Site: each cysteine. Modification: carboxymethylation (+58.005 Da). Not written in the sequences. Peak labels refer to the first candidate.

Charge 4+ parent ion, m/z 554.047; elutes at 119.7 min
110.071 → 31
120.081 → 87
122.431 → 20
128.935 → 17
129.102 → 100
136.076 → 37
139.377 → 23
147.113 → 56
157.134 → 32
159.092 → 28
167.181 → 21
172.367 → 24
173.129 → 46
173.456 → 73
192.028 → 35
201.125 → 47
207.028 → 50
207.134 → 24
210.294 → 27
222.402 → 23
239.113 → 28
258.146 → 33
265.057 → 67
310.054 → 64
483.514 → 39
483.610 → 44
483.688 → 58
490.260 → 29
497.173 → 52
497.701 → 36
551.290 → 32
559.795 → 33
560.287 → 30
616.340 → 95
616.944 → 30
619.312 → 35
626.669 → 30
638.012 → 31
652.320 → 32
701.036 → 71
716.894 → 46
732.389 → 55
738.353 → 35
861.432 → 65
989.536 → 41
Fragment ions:
- y1, 147.113
- y4, 490.260
- y5, 619.312
- y6, 732.389
- y7, 861.432
- y8, 989.536
- y9^2, 559.795
- y10^2, 616.340
- y16^3, 638.012
- b2, 201.125
- y1-H2O, 129.102
- y2-NH3, 258.146
- y9-NH3^2, 551.290
- a2, 173.129
- imm. H, 110.071
Best match: LSTHELTSLLEKELEQSQK (0.99)
Mods: none; Formula: C95H161N25O35; Calculated monoisotopic mass: 2212.1587 Da; Matched intensity: 38%; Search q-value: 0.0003; From protein: Myosin phosphatase Rho-interacting protein (MPRIP, Q6WCQ1); Position in protein: 670-688; Taxon: Homo sapiens; Order not shown by the fragments: L1-S2, H4-L9, Q16-Q18

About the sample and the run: Sample species: Homo sapiens. Sample conditions: material: immortalized podocytes, streptavidin pulldown; treatment: BioID bait Cdc42; genotype: wild type. Cleaved with trypsin. Spectra from Orbitrap Fusion.